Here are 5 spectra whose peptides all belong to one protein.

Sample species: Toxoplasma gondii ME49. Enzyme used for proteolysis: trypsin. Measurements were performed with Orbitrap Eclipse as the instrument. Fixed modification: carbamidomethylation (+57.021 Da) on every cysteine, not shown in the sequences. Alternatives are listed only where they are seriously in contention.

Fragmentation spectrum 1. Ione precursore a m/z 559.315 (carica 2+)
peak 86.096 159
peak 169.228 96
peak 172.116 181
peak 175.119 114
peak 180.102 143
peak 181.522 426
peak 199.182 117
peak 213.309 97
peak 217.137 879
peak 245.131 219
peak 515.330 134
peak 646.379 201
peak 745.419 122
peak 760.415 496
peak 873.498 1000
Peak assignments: y1 at 175.12, y4 at 515.33, y6 at 760.42, y7 at 873.50, b2 at 245.13, a2 at 217.14, immonium L/I at 86.10
Candidate peptides: {"MILNMQVIR": 0.99}

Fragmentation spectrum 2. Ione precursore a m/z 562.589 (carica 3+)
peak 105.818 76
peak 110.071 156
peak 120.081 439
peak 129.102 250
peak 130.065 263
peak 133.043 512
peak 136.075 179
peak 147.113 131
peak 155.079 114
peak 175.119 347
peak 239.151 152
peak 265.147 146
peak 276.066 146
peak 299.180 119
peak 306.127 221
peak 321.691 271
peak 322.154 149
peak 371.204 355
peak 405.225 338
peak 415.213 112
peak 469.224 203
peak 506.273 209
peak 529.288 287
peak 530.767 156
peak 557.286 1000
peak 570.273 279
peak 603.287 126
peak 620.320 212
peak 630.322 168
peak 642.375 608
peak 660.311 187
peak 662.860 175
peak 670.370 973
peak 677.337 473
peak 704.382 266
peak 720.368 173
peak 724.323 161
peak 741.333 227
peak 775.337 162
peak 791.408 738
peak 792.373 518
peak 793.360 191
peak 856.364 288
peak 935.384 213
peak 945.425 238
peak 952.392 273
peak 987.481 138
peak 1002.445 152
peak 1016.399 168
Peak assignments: y1 at 175.12, y2 at 322.15, y3 at 469.22, y4 at 570.27, y6 at 741.33, y7 at 856.36, y8 at 1016.40, b3 at 371.20, b4 at 557.29, b5 at 670.37, b7 at 945.43, b8 at 1002.45, y3-CH4SO at 405.23, y4-CH4SO at 506.27, y5-CH4SO at 620.32, y6-CH4SO at 677.34, y8-CH4SO at 952.39, b2-NH3 at 239.15, b2-NH3(2+) at 120.08, a4 at 529.29, a5 at 642.38, immonium C(cam) at 133.04
Candidate peptides: {"VRDWICDGNTFM[Oxidation]R": 0.99}

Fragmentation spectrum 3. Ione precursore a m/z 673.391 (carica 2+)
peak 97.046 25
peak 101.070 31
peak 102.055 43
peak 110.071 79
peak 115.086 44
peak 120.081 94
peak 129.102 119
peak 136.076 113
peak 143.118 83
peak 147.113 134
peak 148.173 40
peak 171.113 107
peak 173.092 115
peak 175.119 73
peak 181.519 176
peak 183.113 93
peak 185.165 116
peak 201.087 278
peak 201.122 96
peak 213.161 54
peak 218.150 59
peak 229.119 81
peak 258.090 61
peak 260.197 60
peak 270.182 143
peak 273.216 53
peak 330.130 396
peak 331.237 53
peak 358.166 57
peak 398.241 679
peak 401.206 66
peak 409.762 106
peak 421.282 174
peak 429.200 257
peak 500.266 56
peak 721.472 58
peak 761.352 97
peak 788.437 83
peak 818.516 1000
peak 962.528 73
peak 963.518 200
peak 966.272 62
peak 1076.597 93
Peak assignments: y1 at 147.11, y4 at 398.24, y8 at 818.52, y8(2+) at 409.76, b2 at 201.09, b3 at 330.13, b4 at 429.20, y1-H2O at 129.10, a2 at 173.09, a4 at 401.21, internal EV-CO at 201.12, internal EV at 229.12, internal PPLL at 421.28, immonium E at 102.06
Candidate peptides: {"AEEVVPPLLPPGK": 0.99}

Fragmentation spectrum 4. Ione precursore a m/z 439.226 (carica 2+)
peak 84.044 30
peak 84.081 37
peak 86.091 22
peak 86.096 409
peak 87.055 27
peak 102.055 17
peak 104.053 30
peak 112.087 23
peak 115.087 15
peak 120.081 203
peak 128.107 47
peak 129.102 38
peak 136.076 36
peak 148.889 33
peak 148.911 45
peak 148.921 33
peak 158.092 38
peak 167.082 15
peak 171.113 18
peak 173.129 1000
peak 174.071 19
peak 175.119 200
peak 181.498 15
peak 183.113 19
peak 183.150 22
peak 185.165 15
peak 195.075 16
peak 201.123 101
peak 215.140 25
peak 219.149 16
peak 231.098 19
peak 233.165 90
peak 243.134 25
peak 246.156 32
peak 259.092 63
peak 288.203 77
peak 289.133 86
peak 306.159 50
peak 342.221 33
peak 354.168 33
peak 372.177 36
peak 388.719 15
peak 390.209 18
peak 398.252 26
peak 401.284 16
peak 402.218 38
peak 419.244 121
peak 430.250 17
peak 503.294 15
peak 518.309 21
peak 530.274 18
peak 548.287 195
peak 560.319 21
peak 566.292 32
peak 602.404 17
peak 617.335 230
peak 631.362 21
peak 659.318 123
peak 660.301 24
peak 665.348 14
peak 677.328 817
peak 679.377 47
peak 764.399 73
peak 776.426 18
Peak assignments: y1 at 175.12, y2 at 306.16, y3 at 419.24, y4 at 548.29, y5 at 677.33, b2 at 201.12, y1-NH3 at 158.09, y2-NH3 at 289.13, y3-NH3 at 402.22, y4-H2O at 530.27, y5-H2O at 659.32, y5-NH3 at 660.30, b2-H2O at 183.11, a2 at 173.13, internal IE-CO at 215.14, internal EE-CO at 231.10, internal IE at 243.13, internal EE at 259.09, internal IEE-H2O at 354.17, internal IEE at 372.18, immonium E-H2O at 84.04, immonium L/I at 86.10, immonium E at 102.06, immonium M at 104.05, immonium R-NH3 at 112.09
Candidate peptides: {"SIEELMR": 0.99}
Apparently also in the isolation window: LFGGLGSAR (2+, m/z 439.25): y2 at 246.16, y4 at 390.21, y5 at 503.29, y6 at 560.32, y7 at 617.34

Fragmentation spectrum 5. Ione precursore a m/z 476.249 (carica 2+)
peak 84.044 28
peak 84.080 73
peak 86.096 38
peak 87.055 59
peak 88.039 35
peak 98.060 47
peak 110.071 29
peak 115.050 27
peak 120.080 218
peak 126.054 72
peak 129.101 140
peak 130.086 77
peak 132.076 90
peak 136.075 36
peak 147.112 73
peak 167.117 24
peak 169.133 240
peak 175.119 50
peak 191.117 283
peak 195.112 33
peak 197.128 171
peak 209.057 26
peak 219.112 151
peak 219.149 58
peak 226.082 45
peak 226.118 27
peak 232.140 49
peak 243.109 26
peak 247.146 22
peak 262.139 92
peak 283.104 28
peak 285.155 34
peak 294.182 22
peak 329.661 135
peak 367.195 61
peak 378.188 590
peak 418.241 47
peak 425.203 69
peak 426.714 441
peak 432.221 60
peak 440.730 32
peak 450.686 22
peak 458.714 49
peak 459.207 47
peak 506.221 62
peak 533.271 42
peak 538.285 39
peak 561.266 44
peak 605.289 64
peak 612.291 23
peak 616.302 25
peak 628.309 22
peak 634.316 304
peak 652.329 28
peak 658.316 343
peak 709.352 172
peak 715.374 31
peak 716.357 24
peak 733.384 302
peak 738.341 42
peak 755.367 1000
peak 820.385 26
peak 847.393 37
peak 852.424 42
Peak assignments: y1 at 175.12, y2 at 232.14, y4 at 432.22, y5 at 561.27, y6 at 658.32, y6(2+) at 329.66, y7 at 755.37, y7(2+) at 378.19, y8 at 852.42, y8(2+) at 426.71, b2 at 197.13, b3 at 294.18, y7-NH3 at 738.34, a2 at 169.13, internal PP-CO at 167.12, internal PP at 195.11, immonium E-H2O at 84.04
Candidate peptides: {"VPPPEAEGR": 0.99}

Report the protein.
Inner membrane complex protein IMC2A (IMC2A, S8G6H2).

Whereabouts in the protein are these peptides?
VRDWICDGNTFMR (209-221), AEEVVPPLLPPGK (322-334), SIEELMR (340-346), MILNMQVIR (954-962), VPPPEAEGR (1234-1242).

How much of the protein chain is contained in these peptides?
The covered part amounts to 51 of 1491 residues (3%).